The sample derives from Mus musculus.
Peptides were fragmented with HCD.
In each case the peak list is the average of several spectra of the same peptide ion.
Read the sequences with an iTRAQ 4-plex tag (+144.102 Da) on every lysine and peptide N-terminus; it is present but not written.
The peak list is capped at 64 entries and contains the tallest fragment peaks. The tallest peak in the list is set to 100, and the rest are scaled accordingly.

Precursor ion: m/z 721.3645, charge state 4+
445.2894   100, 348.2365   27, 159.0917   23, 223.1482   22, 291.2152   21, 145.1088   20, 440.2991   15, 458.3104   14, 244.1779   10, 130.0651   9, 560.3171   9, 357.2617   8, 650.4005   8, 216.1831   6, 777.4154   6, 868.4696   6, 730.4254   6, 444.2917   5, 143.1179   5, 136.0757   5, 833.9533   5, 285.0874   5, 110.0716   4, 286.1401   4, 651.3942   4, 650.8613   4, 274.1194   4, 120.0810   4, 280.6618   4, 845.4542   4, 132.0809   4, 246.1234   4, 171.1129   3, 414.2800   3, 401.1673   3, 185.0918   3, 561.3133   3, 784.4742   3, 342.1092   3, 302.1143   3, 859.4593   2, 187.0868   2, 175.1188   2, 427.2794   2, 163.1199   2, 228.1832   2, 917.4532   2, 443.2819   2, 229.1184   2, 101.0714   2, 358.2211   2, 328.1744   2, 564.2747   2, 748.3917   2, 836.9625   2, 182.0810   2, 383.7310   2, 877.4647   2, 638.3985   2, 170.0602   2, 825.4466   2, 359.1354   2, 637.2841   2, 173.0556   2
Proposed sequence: VLTPTQVM(+15.99)NRPSS(+79.97)ISWDGLDPGK - 50%; VLTPTQVM(+15.99)NRPS(+79.97)SISWDGLDPGK - 40%
Too few site-determining ions to place the modification firmly.
From protein: Phosphatidylethanolamine-binding protein 1 (Pebp1, P70296)
Residues: 40-62
What each peak is, taking the likeliest candidate:
- 291.2152: y1+ +K
- 348.2365: y2+ +G
- 445.2894: y3+ +P
- 223.1482: y3++
- 560.3171: y4+ +D
- 280.6618: y4++
- 730.4254: y6+ +GL
- 845.4542: y7+ +D
- 244.1779: b1+ +V
- 357.2617: b2+ +L
- 458.3104: b3+ +T
- 784.4742: b6+ +PTQ
- 650.8613: b10++
- 427.2794: y3-H2O+
- 440.2991: b3-H2O+
- 638.3985: b5-H2O+
- 777.4154: b13-H3PO4++
- 833.9533: b14-H3PO4++
- 917.4532: b15-H2O++
- 216.1831: a1+
- 143.1179: int(GL-CO)
- 171.1129: int(GL)
- 173.0556: int(DG)
- 185.0918: int(PS)
- 229.1184: int(LD)
- 246.1234: int(SW-CO)
- 274.1194: int(SW)
- 286.1401: int(DGL)
- 302.1143: int(WD)
- 359.1354: int(WDG)
- 401.1673: int(DGLD)
- 101.0714: Q immonium
- 159.0917: W immonium
- 145.1088: cleaved tag
- 561.3133: y4+ isotope